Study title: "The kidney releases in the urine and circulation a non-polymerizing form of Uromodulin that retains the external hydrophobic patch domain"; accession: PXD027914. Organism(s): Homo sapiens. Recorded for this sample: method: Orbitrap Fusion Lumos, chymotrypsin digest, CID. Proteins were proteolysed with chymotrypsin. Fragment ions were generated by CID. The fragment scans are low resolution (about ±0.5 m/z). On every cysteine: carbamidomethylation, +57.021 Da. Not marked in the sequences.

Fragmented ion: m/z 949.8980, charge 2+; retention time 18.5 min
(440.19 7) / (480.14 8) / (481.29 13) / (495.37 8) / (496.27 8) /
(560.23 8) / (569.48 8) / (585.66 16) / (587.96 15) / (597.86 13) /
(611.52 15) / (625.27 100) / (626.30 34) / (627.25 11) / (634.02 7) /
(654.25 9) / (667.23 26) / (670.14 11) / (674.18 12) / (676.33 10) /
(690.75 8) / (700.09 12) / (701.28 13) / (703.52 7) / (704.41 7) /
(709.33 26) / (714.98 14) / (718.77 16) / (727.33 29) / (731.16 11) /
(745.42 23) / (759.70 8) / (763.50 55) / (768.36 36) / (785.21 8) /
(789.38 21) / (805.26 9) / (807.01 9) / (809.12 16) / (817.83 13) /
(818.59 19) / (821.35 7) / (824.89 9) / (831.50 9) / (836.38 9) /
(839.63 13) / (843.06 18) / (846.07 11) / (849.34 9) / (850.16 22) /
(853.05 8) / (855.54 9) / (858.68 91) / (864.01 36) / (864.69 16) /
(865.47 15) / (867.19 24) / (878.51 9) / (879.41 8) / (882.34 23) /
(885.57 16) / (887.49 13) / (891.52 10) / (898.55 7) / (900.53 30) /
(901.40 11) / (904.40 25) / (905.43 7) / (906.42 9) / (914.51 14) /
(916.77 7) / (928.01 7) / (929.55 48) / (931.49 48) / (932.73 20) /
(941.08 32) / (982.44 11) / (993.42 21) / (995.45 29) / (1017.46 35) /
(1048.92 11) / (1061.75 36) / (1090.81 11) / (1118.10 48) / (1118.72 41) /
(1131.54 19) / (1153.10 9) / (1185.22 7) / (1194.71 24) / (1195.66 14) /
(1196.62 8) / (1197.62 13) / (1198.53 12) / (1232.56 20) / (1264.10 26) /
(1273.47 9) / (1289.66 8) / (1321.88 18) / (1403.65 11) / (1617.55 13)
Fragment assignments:
- y(6), 667.23
- y(7) +T, 768.36
- y(8) +N, 882.34
- y(9) +L, 995.45
- y(16)++, 906.42
- b(5), 560.23
- b(7) +DN, 789.38
- b(8) +D, 904.40
- b(9) +L, 1017.46
- b(10) +N, 1131.54
- b(11) +T, 1232.56
- b(12) +G, 1289.66
- b(13) +N, 1403.65
- prec-H2O++, 941.08
- b(8) M+1, 905.43
Putative peptide: STKDQDNDLNTGNCAVM(+15.99)
Probability: 99%
Modified residues: oxidation on M17; Formula: C72H119N23O33S2; Calculated mass: 1897.7782 Da; Mass error: +1.7 ppm; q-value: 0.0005; From protein: Ficolin-2 (FCN2, Q15485); Protein's organism: Homo sapiens; Precursor neutral mass: 1897.781 Da; Termini: one end was not made by the enzyme; Order not fixed by the main ion series: T2-Q5, D6-N7, C14-M17